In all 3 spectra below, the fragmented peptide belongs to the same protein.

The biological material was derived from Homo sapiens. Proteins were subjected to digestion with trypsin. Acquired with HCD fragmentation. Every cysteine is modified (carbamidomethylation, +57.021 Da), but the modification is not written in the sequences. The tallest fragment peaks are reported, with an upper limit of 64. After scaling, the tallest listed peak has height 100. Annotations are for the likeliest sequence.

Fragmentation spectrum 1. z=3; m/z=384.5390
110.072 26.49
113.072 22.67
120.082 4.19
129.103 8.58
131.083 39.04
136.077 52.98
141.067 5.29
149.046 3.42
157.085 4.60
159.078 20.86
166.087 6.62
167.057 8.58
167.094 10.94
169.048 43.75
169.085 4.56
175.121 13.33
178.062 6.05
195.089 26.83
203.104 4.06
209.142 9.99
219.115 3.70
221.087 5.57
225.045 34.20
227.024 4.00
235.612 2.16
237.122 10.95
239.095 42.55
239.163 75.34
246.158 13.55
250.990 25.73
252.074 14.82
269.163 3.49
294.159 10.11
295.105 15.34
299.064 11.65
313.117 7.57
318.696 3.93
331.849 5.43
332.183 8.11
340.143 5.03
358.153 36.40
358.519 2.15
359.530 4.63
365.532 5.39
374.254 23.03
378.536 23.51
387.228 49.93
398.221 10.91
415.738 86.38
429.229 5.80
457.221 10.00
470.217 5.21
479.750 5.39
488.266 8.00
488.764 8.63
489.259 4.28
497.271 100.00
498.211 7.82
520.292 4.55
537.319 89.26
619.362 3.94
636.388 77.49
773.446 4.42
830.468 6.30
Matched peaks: [(110.072, "immonium H"), (131.083, "a2"), (136.077, "immonium Y"), (141.067, "b2-H2O"), (159.078, "b2"), (167.094, "int. GH-CO"), (175.121, "y1"), (195.089, "int. GH"), (246.158, "y2"), (269.163, "y4++"), (294.159, "int. GHV"), (318.696, "y5++"), (331.849, "y8+++"), (358.153, "int. YGH"), (365.532, "y9+++"), (374.254, "y3"), (378.536, "precursor-H2O+++"), (387.228, "y6++"), (415.738, "y7++"), (457.221, "int. YGHV"), (497.271, "y8++"), (498.211, "b5-H2O"), (520.292, "y4-NH3"), (537.319, "y4"), (619.362, "y5-NH3"), (636.388, "y5"), (773.446, "y6"), (830.468, "y7")]
Potential peptides: {"GTYGHVYKAR": "99%"}

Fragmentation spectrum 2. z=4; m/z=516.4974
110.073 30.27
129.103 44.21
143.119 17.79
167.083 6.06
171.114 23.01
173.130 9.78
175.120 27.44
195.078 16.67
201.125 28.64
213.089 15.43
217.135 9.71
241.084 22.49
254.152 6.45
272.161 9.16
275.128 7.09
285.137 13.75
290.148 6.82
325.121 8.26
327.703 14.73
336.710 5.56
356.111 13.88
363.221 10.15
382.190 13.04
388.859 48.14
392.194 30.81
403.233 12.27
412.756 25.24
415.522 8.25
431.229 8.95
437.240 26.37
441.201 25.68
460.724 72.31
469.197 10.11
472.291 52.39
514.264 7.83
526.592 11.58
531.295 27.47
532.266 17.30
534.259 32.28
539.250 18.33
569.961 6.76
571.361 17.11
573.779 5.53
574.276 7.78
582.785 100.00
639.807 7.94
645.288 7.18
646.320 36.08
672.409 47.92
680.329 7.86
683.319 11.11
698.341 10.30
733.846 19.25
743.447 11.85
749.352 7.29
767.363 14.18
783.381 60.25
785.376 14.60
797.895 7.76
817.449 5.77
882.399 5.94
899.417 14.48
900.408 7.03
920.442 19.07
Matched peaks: [(110.073, "immonium H"), (175.120, "y1"), (213.089, "a2"), (241.084, "b2"), (275.128, "int. HH"), (285.137, "int. FH"), (290.148, "y2"), (356.111, "b3"), (382.190, "int. PFH"), (388.859, "y9+++"), (392.194, "y6++"), (403.233, "y3"), (431.229, "int. KTSN"), (441.201, "a4"), (460.724, "y7++"), (469.197, "b4"), (514.264, "y4-NH3"), (531.295, "y4"), (532.266, "y13+++"), (534.259, "y8++"), (569.961, "y14+++"), (573.779, "y9-H2O++"), (574.276, "y9-NH3++"), (582.785, "y9++"), (639.807, "y10++"), (646.320, "y5"), (680.329, "b6-H2O"), (683.319, "y11++"), (698.341, "b6"), (733.846, "y12++"), (767.363, "b7-H2O"), (783.381, "y6"), (785.376, "b7"), (797.895, "y13++"), (882.399, "b8-NH3"), (899.417, "b8"), (920.442, "y7")]
Potential peptides: {"(-17.03)-QEDIKTSNPFHHDQLDR": "99%"}

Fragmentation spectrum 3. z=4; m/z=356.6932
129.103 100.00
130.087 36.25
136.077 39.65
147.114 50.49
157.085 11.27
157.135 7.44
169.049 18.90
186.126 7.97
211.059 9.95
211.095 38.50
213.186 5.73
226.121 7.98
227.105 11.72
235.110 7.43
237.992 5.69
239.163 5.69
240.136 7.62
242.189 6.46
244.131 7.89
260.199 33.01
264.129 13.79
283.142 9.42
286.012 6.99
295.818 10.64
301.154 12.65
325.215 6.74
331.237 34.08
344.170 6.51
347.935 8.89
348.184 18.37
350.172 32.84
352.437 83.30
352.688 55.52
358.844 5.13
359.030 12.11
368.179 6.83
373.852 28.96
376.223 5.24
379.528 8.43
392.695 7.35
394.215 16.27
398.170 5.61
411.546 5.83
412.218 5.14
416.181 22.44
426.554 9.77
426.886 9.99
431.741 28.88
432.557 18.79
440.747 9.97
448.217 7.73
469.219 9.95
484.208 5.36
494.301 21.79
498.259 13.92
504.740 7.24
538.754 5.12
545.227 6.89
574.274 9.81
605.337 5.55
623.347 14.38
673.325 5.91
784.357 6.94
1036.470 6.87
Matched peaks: [(129.103, "y1-H2O"), (130.087, "y1-NH3"), (136.077, "immonium Y"), (147.114, "y1"), (186.126, "int. GK"), (226.121, "b2-H2O"), (227.105, "b2-NH3"), (235.110, "int. YA"), (242.189, "y2-H2O"), (244.131, "b2"), (260.199, "y2"), (264.129, "b5-NH3++"), (283.142, "b3-H2O"), (301.154, "b3"), (331.237, "y3"), (352.437, "precursor-NH3++++"), (352.688, "precursor-NH3++++ isotope"), (376.223, "y6++"), (392.695, "b7-NH3++"), (394.215, "y10+++"), (412.218, "b4-NH3"), (416.181, "int. DGKD"), (426.554, "b11+++"), (426.886, "b11+++ isotope"), (431.741, "y7-H2O++"), (432.557, "y11+++"), (440.747, "y7++"), (494.301, "y4"), (498.259, "y8++"), (538.754, "b9-NH3++"), (574.274, "b10-NH3++"), (605.337, "y5-H2O"), (623.347, "y5"), (673.325, "b6")]
Potential peptides: {"KDGKDEKEYALK": "99%"}

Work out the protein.
Cyclin-dependent kinase 19 (CDK19, Q9BWU1).

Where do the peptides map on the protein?
GTYGHVYKAR (30-39), KDGKDEKEYALK (41-52), QEDIKTSNPFHHDQLDR (238-254).

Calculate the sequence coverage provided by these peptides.
39 out of 502 residues (8%).